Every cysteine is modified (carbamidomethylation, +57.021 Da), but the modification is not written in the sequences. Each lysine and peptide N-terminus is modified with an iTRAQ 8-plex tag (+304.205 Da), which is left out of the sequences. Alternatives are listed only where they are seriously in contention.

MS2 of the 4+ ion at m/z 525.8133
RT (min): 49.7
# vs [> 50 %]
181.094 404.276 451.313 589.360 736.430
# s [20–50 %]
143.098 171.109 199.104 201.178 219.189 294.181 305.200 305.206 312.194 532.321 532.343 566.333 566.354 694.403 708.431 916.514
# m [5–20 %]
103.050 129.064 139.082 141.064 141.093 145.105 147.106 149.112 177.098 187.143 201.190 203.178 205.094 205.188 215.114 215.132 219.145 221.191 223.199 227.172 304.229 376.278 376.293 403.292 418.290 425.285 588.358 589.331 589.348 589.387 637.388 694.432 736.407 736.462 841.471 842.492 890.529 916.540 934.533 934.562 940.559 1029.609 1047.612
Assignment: VQGFPTILVFGADK (secure, 99%)
Mods: only the fixed ones
Theoretical neutral mass: 2099.2240 Da
Matched intensity: 45%
Bond coverage: 11 of 13
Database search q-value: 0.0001
Neutral mass: 2099.224 Da
Peak identities:
451.313,y1
566.354,y2
637.388,y3
694.403,y4
841.471,y5
404.276,b1
532.343,b2
589.360,b3
736.430,b4
934.533,b6
1047.612,b7
916.514,b6-H2O
1029.609,b7-H2O
376.293,a1
708.431,a4
294.181,internal-PTI-H2O
312.194,internal-PTI

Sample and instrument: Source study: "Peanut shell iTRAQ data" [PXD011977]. The biological material was derived from Arachis hypogaea. Sample conditions: run type: fraction series; material: shell; extract: high-pH reversed-phase peptide fraction; itraq channels: mixed treatment conditions. Digestion: trypsin. Spectra from TripleTOF 5600.